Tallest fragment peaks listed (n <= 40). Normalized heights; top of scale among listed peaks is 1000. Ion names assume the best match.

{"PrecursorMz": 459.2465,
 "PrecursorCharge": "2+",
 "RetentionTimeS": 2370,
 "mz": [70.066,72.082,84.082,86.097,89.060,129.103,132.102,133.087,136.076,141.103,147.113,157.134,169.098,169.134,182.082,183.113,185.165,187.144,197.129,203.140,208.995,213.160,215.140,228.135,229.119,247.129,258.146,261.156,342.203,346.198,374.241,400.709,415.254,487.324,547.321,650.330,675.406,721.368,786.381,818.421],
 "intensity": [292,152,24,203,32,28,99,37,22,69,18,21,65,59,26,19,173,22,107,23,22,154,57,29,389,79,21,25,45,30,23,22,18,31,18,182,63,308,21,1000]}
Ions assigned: 132.10 -> y1 +L; 547.32 -> y5; 650.33 -> y6 +C; 721.37 -> y7 +A; 818.42 -> y8 +P; 197.13 -> b2 +VP; 215.14 -> y2-H2O; 400.71 -> y8-H2O++; 169.13 -> a2; 141.10 -> int. PA-CO; 169.10 -> int. PA; 70.07 -> imm. P; 72.08 -> imm. V; 86.10 -> imm. L/I
Possible peptides:
1. VPACARSTL (confidence 99%)
Modified residues: none
Elemental formula: C38H68N12O12S
Monoisotopic mass: 916.4800 Da
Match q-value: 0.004
Protein: Monocyte differentiation antigen CD14 (CD14, P08571)
Precursor neutral mass: 916.478 Da
Stretches of unproven order: A5-T8

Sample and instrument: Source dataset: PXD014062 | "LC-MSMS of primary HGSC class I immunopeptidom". Source organism: Homo sapiens. Sample details: material: ovarian tumor tissue; clinical group: high-grade serous ovarian carcinoma; extract: MHC class I immunoprecipitated peptides (W6/32). Keep in mind that nobody digested this sample with a protease before measuring it. MS used: Q Exactive HF.